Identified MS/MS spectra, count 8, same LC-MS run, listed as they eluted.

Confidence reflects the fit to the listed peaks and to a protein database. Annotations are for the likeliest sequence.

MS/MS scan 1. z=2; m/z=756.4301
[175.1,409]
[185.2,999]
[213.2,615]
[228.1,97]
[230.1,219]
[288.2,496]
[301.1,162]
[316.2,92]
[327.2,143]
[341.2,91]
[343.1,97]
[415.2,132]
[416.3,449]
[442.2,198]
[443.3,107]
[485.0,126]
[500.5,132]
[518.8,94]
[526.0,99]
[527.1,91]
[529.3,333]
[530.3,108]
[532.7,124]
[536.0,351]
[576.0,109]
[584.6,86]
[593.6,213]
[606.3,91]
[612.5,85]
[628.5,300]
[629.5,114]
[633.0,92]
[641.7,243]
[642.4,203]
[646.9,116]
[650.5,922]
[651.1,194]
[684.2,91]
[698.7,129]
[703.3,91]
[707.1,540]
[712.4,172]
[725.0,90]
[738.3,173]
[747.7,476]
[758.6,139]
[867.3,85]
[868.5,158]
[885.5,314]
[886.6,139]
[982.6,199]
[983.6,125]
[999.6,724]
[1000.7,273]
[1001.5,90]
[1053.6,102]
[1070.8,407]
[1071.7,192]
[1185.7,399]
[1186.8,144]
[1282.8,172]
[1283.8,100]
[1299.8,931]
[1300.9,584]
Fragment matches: y1 at 175.1, a2 at 185.2, b2 at 213.2, y2 at 288.2, b3 at 327.2, y3 at 416.3, b4 at 442.2, y8++ at 500.5, y4 at 529.3, y4 isotope at 530.3, y9++ at 536.0, y10++ at 593.6, y5 at 628.5, y5 isotope at 629.5, y11++ at 650.5, y12++ at 707.1, b7-NH3 at 738.3, prec-H2O++ at 747.7, b8-NH3 at 867.3, y7 at 885.5, y7 isotope at 886.6, y8-NH3 at 982.6, y8 at 999.6, y8 isotope at 1000.7, y9-NH3 at 1053.6, y9 at 1070.8, y9 isotope at 1071.7, y10 at 1185.7, y10 isotope at 1186.8, y11 at 1299.8, y11 isotope at 1300.9
ID: VINDANQEVIKIR
Match confidence: near certain
Elemental formula: C65H114N20O21 | Order not fixed by the main ion series: Q7-E8

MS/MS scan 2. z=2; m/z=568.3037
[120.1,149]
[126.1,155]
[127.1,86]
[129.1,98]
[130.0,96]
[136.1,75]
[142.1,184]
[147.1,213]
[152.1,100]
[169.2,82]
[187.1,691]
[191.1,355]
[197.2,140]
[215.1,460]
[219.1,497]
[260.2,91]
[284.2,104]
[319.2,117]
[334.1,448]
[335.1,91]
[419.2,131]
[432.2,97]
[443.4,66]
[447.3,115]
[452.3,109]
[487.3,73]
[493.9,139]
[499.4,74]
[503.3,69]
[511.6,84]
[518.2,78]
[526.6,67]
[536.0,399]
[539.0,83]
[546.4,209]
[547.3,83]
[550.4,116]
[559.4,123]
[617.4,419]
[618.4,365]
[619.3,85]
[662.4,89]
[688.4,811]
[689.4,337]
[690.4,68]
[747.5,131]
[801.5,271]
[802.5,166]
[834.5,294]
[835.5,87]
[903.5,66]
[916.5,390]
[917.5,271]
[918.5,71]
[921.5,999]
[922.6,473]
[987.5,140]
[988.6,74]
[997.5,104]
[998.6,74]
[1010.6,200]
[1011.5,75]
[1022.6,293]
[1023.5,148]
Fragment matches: y1-H2O at 129.1, y1 at 147.1, a2 at 187.1, b2-H2O at 197.2, b2 at 215.1, y2 at 260.2, b3-H2O at 284.2, y4 at 487.3, b5 at 518.2, prec-H2O++ at 559.4, y5 at 618.4, y5 isotope at 619.3, y6 at 747.5, y7 at 834.5, y7 isotope at 835.5, y8-H2O at 903.5, y8 at 921.5, y8 isotope at 922.6, y9 at 1022.6, y9 isotope at 1023.5
ID: LTSSEMNIIK
Match confidence: near certain
Elemental formula: C48H86N12O17S | Order not fixed by the main ion series: N7-I8

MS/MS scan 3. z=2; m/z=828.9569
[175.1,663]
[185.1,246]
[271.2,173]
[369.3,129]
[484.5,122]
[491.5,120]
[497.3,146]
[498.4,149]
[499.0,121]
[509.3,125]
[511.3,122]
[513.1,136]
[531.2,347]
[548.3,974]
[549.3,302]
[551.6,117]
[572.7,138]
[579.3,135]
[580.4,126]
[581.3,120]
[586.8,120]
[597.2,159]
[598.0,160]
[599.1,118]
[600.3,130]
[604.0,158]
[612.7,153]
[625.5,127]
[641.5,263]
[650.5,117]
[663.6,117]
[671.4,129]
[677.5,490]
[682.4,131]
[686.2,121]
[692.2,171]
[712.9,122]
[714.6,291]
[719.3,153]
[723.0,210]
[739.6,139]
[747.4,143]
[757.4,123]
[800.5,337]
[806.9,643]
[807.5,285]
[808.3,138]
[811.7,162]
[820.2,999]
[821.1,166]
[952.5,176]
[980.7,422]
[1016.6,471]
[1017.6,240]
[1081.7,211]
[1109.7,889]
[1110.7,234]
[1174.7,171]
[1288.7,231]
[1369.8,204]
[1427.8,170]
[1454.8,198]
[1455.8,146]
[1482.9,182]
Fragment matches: y1 at 175.1, a2 at 185.1, y2-NH3 at 271.2, b3 at 369.3, y4 at 548.3, y4 isotope at 549.3, b6 at 641.5, y5 at 677.5, y12++ at 723.0, prec-H2O++ at 820.2, b9 at 980.7, y8 at 1016.6, y8 isotope at 1017.6, b10 at 1109.7, b10 isotope at 1110.7, y10 at 1174.7, y11 at 1288.7, b12 at 1369.8, y12-NH3 at 1427.8, b13 at 1482.9
ID: VIRNGTPLEEPYIR
Match confidence: near certain
Elemental formula: C74H121N21O22 | Order not fixed by the main ion series: V1-I2, G5-T6, P7-E9, P11-Y12

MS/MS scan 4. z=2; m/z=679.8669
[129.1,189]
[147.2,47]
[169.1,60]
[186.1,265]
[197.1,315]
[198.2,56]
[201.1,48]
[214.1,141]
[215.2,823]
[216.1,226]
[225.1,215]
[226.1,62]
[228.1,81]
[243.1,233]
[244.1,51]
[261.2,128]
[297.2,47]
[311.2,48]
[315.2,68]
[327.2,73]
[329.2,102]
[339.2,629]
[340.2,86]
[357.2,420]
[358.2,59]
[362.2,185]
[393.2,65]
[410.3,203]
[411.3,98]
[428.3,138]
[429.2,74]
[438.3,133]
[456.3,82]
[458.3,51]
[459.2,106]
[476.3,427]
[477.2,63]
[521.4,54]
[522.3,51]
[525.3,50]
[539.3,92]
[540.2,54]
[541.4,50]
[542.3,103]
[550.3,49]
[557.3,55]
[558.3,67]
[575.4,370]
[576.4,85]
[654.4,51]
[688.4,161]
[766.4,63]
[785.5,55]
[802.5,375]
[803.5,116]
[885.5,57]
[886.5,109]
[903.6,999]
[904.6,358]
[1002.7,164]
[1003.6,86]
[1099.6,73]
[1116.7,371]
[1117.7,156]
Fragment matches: y1-H2O at 129.1, y1 at 147.2, a2 at 215.2, b2-H2O at 225.1, b2 at 243.1, y2 at 261.2, a3 at 329.2, b3-H2O at 339.2, b3 at 357.2, b3 isotope at 358.2, y3 at 362.2, a4 at 428.3, b4-H2O at 438.3, b4 at 456.3, y4-H2O at 458.3, y4-NH3 at 459.2, y4 at 476.3, y4 isotope at 477.2, b5-H2O at 539.3, y5-NH3 at 558.3, y5 at 575.4, y5 isotope at 576.4, b6-NH3 at 654.4, y6 at 688.4, b7-H2O at 766.4, y7-NH3 at 785.5, y7 at 802.5, y7 isotope at 803.5, y8-H2O at 885.5, y8-NH3 at 886.5, y8 at 903.6, y8 isotope at 904.6, y9 at 1002.7, y9 isotope at 1003.6, y10-NH3 at 1099.6, y10 at 1116.7, y10 isotope at 1117.7
ID: EINVTNIVNTNK
Match confidence: near certain
Elemental formula: C57H99N17O21 | Order not fixed by the main ion series: E1-I2

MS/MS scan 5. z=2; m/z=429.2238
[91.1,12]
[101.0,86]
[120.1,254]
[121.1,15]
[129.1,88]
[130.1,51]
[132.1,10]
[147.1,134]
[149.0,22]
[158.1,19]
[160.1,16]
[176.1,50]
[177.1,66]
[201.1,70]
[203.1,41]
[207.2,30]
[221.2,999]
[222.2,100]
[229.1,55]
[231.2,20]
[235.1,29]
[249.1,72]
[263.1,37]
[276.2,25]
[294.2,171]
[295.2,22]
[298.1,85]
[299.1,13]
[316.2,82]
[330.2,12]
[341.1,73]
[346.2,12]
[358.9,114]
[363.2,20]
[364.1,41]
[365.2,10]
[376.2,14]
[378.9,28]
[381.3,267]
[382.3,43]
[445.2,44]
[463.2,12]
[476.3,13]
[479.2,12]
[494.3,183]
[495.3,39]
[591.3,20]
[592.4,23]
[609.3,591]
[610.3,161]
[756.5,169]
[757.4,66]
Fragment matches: imm(F) at 120.1, y1-H2O at 129.1, y1 at 147.1, a2 at 221.2, b2 at 249.1, y2-H2O at 276.2, y2 at 294.2, b3 at 364.1, b3 isotope at 365.2, y6++ at 378.9, y3 at 381.3, y3 isotope at 382.3, y4 at 494.3, y4 isotope at 495.3, y5-H2O at 591.3, y5-NH3 at 592.4, y5 at 609.3, y5 isotope at 610.3, y6 at 756.5, y6 isotope at 757.4
ID: TFDISFK
Match confidence: near certain
Elemental formula: C41H60N8O12 | Order not fixed by the main ion series: none

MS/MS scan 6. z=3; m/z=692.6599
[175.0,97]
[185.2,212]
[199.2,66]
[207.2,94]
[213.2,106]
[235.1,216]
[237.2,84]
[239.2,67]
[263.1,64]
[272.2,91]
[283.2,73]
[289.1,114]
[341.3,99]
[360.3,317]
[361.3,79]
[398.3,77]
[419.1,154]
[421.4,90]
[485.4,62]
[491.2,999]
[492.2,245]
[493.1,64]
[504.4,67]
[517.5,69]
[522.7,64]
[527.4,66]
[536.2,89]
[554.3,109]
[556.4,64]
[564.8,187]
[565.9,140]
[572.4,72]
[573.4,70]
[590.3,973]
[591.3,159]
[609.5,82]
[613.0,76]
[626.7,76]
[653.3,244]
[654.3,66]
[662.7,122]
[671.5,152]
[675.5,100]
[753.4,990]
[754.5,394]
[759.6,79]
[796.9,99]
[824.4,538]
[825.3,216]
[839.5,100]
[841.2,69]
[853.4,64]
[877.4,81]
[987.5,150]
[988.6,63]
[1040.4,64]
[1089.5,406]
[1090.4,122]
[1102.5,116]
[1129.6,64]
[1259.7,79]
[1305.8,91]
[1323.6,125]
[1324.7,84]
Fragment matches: y1 at 175.0, a2 at 185.2, b2 at 213.2, y2-NH3 at 272.2, y2 at 289.1, b3 at 341.3, y3 at 360.3, y3 isotope at 361.3, b4 at 398.3, b9-H2O++ at 421.4, b5 at 485.4, y4 at 491.2, y4 isotope at 492.2, b11-H2O++ at 536.2, b6-H2O at 554.3, y5 at 590.3, y5 isotope at 591.3, y10++ at 609.5, b7-H2O or b13-H2O++ at 653.3, b13++ at 662.7, b7 at 671.5, y6 at 753.4, y6 isotope at 754.5, y7 at 824.4, y7 isotope at 825.3, y8 at 987.5, y8 isotope at 988.6, b11 at 1089.5, b11 isotope at 1090.4, y9 at 1102.5, b13 at 1323.6, b13 isotope at 1324.7
ID: LVQGSSVSTDDYAYVMANR
Match confidence: near certain
Elemental formula: C88H138N24O32S | Order not fixed by the main ion series: L1-V2, S6-V7, S8-T9

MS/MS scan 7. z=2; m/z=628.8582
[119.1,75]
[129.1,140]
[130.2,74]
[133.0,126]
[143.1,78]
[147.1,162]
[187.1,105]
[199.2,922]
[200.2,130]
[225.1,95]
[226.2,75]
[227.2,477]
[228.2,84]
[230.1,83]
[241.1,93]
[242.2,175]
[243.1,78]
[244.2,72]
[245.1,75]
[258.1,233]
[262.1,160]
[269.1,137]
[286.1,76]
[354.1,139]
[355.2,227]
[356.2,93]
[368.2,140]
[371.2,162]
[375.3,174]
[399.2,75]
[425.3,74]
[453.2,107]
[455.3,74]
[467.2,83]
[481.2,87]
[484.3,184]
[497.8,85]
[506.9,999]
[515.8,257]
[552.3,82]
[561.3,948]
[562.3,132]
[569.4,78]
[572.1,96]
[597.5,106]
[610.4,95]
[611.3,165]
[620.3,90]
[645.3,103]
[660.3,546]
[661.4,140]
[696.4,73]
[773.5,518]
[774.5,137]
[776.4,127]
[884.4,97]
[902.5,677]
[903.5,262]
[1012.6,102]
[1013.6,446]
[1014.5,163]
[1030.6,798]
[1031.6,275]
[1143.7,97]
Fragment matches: y1-H2O at 129.1, y1 at 147.1, a2 at 199.2, b2 at 227.2, y2-NH3 at 245.1, y2 at 262.1, b3 at 355.2, y3 at 375.3, b4-NH3 at 467.2, b4 at 484.3, y9-H2O++ at 506.9, y9++ at 515.8, y5 at 561.3, y5 isotope at 562.3, a5 at 569.4, b5 at 597.5, y6 at 660.3, y6 isotope at 661.4, b6 at 696.4, y7 at 773.5, y7 isotope at 774.5, y8 at 902.5, y8 isotope at 903.5, y9-H2O at 1012.6, y9 at 1030.6, y9 isotope at 1031.6, y10 at 1143.7
ID: LLQELVGELDK
Match confidence: near certain
Elemental formula: C56H97N13O19 | Order not fixed by the main ion series: G7-E8

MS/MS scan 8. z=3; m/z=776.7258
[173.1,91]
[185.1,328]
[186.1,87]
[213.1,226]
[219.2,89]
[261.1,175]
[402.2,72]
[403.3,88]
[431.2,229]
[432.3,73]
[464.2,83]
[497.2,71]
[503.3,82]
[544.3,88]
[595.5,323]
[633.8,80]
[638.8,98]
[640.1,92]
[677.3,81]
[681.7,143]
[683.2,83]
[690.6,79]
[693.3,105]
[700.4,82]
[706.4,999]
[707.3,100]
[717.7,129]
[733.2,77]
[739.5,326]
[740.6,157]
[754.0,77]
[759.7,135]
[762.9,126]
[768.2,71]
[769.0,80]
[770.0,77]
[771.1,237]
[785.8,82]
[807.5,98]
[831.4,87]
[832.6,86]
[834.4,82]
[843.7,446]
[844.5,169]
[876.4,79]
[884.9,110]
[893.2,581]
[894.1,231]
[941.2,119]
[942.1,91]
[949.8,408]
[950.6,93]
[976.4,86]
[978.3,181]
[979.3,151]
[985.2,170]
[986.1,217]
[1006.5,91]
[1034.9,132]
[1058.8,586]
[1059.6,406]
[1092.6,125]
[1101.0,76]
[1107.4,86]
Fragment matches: a2 at 185.1, b2 at 213.1, y2 at 261.1, a4 at 403.3, b4 at 431.2, b4 isotope at 432.3, y4 at 503.3, b5 at 544.3, y10++ at 595.5, y18+++ at 706.4, y12++ at 717.7, y19+++ at 739.5, y14++ at 843.7, y15++ at 893.2, y16++ at 949.8, b17++ at 978.3, y17++ at 985.2, b9-H2O at 1006.5, b18++ at 1034.9, y18++ at 1058.8
ID: LVFAIVHDEDGNRVMEELNK
Match confidence: near certain
Elemental formula: C101H162N28O33S | Order not fixed by the main ion series: H7-D8, E9-D10, G11-E16, N19-K20

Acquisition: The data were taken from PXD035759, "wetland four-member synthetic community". Cell pellets lysed in SDS/DTT buffer at 60 °C, TCA/acetone precipitation, filter-aided sample preparation with Trypsin/LysC digestion; 2D-LC-MS/MS, label-free, on an Orbitrap instrument. Enzymatic digestion was performed using trypsin. Setup: LTQ Orbitrap Elite, HCD. Fragment tolerance: 0.5 m/z.